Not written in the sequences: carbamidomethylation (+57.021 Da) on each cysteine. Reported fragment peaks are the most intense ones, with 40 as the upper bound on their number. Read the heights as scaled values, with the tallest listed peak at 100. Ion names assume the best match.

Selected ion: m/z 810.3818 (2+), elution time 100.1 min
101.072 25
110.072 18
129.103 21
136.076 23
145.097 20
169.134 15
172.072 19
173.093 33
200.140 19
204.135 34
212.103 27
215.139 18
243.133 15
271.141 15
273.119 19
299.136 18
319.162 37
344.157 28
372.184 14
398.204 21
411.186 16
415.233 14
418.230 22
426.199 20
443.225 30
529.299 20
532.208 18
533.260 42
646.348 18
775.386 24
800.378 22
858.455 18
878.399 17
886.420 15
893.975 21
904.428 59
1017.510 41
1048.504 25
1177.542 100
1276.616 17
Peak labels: [(204.135, "y(2) +GK"), (319.162, "y(3) +D"), (418.230, "y(4) +V"), (533.260, "y(5) +D"), (646.348, "y(6) +I"), (775.386, "y(7) +E"), (904.428, "y(8) +E"), (1017.510, "y(9) +I"), (1177.542, "y(10) +C"), (1276.616, "y(11) +V"), (173.093, "b(2) +AT"), (344.157, "b(4) +GN"), (443.225, "b(5) +V"), (129.103, "y(1)-H2O"), (886.420, "y(8)-H2O"), (212.103, "b(3)-H2O"), (426.199, "b(5)-NH3"), (145.097, "a(2)"), (415.233, "a(5)"), (172.072, "internal-GN"), (215.139, "internal-IE-CO"), (243.133, "internal-IE"), (271.141, "internal-GNV"), (273.119, "internal-TGN"), (532.208, "internal-CIEE")]
Putative peptide: ATGNVCIEEIDVDGK
Probability correct: 0.99
Modified residues: only the fixed ones | Observed mass: 1618.749 Da

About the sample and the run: Sample origin: Homo sapiens. The sample: material: cultured cells; method: SILAC triplex (light, medium, heavy), Q Exactive HCD DDA; mixed cell types: embryonic stem cells, embryonic stem cell-derived MSC, bone marrow-derived MSC; extract: chromatin-bound protein fraction; fraction: 1. The technique used to fragment the peptides was HCD.